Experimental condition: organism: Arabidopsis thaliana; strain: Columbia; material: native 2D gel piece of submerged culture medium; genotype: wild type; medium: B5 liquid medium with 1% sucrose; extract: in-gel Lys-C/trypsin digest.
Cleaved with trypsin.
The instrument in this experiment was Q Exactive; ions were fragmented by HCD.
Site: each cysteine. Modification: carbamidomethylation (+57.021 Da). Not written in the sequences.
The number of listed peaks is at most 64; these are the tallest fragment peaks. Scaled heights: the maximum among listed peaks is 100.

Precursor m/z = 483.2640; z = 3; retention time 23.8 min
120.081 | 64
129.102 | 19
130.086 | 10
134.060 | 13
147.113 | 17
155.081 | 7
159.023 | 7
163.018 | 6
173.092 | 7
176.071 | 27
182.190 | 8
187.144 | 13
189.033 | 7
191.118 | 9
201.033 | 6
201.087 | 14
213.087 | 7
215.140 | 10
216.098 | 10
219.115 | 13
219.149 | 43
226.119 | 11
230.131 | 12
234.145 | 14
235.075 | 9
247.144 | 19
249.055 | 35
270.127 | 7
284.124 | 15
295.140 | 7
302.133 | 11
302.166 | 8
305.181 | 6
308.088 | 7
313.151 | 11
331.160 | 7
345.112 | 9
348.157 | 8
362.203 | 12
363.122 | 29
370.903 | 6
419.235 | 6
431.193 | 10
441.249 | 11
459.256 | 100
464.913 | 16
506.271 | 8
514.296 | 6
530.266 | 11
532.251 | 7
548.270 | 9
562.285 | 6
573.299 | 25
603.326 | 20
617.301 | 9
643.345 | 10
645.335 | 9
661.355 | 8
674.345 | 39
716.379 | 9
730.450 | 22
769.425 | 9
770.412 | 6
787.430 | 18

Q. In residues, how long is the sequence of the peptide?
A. Peptide length = 14 residues.

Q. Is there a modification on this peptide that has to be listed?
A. No reportable modification.

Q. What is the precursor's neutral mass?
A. It comes to 1446.770 Da, via (m/z − 1.00728) × 3.

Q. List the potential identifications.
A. VFAETLLTNPGASK
Certainty: confident, 99%

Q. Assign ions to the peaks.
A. {"459.256": "y5", "120.081": "immonium F", "219.149": "a2", "674.345": "y7", "573.299": "y6", "247.144": "b2", "129.102": "y1-H2O", "787.430": "y8", "147.113": "y1", "284.124": "int. AET-H2O", "201.087": "int. AE", "234.145": "y2", "187.144": "int. TL-CO", "219.115": "int. FA", "362.203": "y4", "230.131": "y5^2", "302.133": "int. AET", "530.266": "b5-H2O", "441.249": "y5-H2O", "226.119": "int. PGA", "313.151": "int. TNP", "215.140": "int. TL", "643.345": "b6-H2O", "130.086": "y1-NH3", "216.098": "int. TN", "769.425": "y8-H2O", "191.118": "int. FA-CO", "548.270": "b5", "661.355": "b6", "348.157": "int. FAE", "295.140": "int. TNP-H2O", "155.081": "int. PG", "173.092": "y4-NH3^2", "770.412": "y8-NH3", "305.181": "y3"}

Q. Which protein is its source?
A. Fasciclin-like arabinogalactan protein 1 (FLA1, Q9FM65, Arabidopsis thaliana), residues 198 to 211 (shared; other genes: 4).

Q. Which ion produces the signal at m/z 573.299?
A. Peak at m/z 573.299, assigned y6: the last 6 residues (NPGASK), charge 1+.

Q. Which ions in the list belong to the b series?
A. b2, b5 and b6.

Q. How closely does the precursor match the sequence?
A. The calculated value is m/z 483.2646, and the resulting error is -1.2 ppm.